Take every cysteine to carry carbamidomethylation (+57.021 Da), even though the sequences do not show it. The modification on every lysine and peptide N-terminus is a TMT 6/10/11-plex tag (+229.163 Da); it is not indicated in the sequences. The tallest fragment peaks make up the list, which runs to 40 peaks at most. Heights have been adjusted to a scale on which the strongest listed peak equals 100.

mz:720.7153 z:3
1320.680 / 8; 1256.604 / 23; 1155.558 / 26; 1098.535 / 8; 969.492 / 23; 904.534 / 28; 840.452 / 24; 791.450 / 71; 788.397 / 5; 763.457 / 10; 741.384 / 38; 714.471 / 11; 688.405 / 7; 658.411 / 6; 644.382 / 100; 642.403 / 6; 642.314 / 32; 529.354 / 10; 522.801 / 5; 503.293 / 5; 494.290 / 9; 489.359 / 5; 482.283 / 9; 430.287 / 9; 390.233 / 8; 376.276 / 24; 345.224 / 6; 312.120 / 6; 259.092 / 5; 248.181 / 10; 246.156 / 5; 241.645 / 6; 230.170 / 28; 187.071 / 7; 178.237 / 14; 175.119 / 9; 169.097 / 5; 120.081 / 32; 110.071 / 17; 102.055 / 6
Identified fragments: y1 175.12 | y2 246.16 | y3 345.22 | y4 482.28 | y4(2+) 241.65 | y5 642.31 | y6 741.38 | y7 840.45 | y8 969.49 | y9 1098.54 | y10 1155.56 | y11 1256.60 | b2 430.29 | b3 529.35 | b4 644.38 | b5 791.45 | b6 904.53 | b10 1320.68 | a5 763.46 | int. GE 187.07 | int. EE 259.09 | imm. E 102.06 | imm. H 110.07 | imm. F 120.08 | tag ion 230.17
Call: SLVDFLTGEEVVCHVAR, probability 99%
Mods: only the fixed ones | Chemical formula: C92[13C]4H155N24[15N]O29S | Calculated monoisotopic mass: 2159.1248 Da | Share of listed intensity explained: 81% | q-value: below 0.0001 | Protein match: Large ribosomal subunit protein mL44 (MRPL44, A0ABI7ZJE9) | Precursor neutral mass: 2159.124 Da | Residues the ladder does not order: S1-L2

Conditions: The sample was sourced from Felis catus. The sample: material: kidney medulla. The digestion used trypsin. Data were collected on Orbitrap Fusion Lumos.